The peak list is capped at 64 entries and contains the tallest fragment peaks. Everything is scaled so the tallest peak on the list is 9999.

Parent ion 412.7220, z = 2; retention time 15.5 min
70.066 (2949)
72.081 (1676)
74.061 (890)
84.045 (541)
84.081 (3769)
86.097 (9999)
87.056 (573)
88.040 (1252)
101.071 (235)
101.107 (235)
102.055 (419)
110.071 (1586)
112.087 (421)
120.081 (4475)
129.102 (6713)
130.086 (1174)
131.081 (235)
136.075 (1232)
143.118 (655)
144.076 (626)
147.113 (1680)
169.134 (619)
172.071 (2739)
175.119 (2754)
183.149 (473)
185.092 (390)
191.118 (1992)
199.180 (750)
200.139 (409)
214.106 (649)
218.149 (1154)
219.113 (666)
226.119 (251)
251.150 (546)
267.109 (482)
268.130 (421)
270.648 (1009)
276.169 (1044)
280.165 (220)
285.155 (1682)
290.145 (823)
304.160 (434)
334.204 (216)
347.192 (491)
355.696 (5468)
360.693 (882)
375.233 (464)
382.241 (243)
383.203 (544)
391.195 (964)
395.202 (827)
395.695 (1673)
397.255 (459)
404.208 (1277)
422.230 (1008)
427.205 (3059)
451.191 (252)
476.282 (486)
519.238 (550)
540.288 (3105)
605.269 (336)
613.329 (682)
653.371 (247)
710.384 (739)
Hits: {"NGLLHDR": 0.99}
Formula: C34H57N13O11 | Precursor mass error: -0.7 ppm | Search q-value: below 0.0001
Fragment matches: 86.097 Imm-L/I, 87.056 a1, 88.040 Imm-D, 110.071 Imm-H, 112.087 Imm-R-NH3, 144.076 a2, 172.071 b2, 175.119 y1, 251.150 LH internal, 268.130 b3-NH3, 270.648 y4 2+, 285.155 b3, 290.145 y2, 404.208 p-NH3 2+, 427.205 y3, 540.288 y4, 653.371 y5

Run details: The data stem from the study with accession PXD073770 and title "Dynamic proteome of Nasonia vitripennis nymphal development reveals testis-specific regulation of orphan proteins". The sample originates from Nasonia vitripennis. Digestion was done with trypsin. Source instrument: Q Exactive HF.